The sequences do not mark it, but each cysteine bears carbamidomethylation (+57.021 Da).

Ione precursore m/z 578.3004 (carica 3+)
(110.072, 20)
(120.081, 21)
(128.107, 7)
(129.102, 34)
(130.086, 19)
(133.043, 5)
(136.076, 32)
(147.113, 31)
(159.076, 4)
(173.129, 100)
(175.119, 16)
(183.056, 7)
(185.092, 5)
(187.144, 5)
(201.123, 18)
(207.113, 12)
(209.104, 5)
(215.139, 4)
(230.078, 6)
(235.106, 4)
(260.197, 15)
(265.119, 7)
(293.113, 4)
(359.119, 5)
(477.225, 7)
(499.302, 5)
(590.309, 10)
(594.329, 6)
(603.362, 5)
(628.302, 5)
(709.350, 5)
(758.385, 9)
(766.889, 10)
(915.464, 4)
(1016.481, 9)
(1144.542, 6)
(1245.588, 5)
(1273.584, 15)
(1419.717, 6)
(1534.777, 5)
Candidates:
* SINDEIRPYQQEIK	uncertain, 60%
Peak identities: 173.129 is a2; 129.102 is y1-H2O; 136.076 is imm Y; 147.113 is y1; 130.086 is y1-NH3; 201.123 is b2; 260.197 is y2; 766.889 is y12++; 758.385 is y12-NH3++; 230.078 is int ND; 359.119 is int NDE

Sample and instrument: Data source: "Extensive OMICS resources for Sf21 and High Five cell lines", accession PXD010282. Species listed for the study: Spodoptera frugiperda and Trichoplusia ni. Conditions of this sample: strain: Sf21; material: cells; extract: tryptic peptides, high pH reversed-phase prefractionated; method: MaxQuant Andromeda peak list, HCD FTMS. Digestion protease: trypsin. Charge deconvolution was applied to those fragments whose charge was readable.